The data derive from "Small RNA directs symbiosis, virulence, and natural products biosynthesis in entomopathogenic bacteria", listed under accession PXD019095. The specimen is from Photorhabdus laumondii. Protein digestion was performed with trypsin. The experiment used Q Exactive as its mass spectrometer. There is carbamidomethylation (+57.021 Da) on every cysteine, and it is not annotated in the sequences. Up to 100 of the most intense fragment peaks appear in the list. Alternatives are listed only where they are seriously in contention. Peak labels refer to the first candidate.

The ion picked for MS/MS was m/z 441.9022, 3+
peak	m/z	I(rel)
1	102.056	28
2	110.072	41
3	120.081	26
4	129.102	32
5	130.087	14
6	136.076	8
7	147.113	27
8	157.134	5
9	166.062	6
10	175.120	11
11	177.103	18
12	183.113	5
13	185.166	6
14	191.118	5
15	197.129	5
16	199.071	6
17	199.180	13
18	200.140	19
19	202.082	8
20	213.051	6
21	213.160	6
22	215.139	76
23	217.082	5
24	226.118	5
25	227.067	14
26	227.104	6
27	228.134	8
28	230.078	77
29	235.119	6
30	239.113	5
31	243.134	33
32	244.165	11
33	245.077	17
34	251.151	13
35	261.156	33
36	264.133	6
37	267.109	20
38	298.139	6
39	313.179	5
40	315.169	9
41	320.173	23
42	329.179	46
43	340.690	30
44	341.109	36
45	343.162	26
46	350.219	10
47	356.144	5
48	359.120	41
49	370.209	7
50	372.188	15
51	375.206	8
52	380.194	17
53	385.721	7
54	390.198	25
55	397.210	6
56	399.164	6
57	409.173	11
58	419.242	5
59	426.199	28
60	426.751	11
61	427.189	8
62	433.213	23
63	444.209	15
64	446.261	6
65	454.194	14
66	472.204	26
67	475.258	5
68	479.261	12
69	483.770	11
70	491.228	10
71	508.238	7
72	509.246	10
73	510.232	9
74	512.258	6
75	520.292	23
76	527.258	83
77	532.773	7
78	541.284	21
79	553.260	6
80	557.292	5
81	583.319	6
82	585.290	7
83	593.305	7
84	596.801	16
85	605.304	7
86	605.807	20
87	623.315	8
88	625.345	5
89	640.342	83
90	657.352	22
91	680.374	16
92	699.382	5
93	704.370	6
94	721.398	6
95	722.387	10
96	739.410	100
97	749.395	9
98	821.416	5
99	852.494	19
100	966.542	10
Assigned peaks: 147.113 [y(1) +K], 261.156 [y(2) +N], 390.198 [y(3) +E], 527.258 [y(4) +H], 264.133 [y(4)++], 640.342 [y(5) +I], 739.410 [y(6) +V], 370.209 [y(6)++], 852.494 [y(7) +I], 426.751 [y(7)++], 966.542 [y(8) +N], 483.770 [y(8)++], 541.284 [y(9)++ +D], 605.807 [y(10)++ +E], 243.134 [b(2) +IE], 472.204 [b(4) +DN], 585.290 [b(5) +I], 129.102 [y(1)-H2O], 130.087 [y(1)-NH3], 372.188 [y(3)-H2O], 509.246 [y(4)-H2O], 510.232 [y(4)-NH3], 623.315 [y(5)-NH3], 721.398 [y(6)-H2O], 722.387 [y(6)-NH3], 475.258 [y(8)-NH3++], 532.773 [y(9)-NH3++], 596.801 [y(10)-H2O++], 454.194 [b(4)-H2O], 215.139 [a(2)], 444.209 [a(4)], 557.292 [a(5)], 185.166 [IV-CO internal], 200.140 [NI-CO internal], 202.082 [DN-CO internal], 213.160 [IV internal], 217.082 [ED-CO internal], 227.067 [ED-H2O internal], 228.134 [NI internal], 230.078 [DN internal], 239.113 [HE-CO internal], 245.077 [ED internal], 251.151 [IH internal], 267.109 [HE internal], 341.109 [EDN-H2O internal], 343.162 [DNI internal], 350.219 [VIH internal], 359.120 [EDN internal], 380.194 [IHE internal], 479.261 [VIHE internal], 102.056 [Imm-E], 110.072 [Imm-H]
Shortlist:
  IEDNIVIHENK: confident, 99%
Mods: none
Elemental formula: C57H94N16O20
Calculated mass: 1322.6830 Da
Explained intensity: 69%
Bond coverage: 10 of 10
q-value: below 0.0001
From protein: Xaa-Pro dipeptidase (pepQ, Q7MZ93)
Residues: 423-433
Measured neutral mass: 1322.685 Da
Residues the ladder does not order: none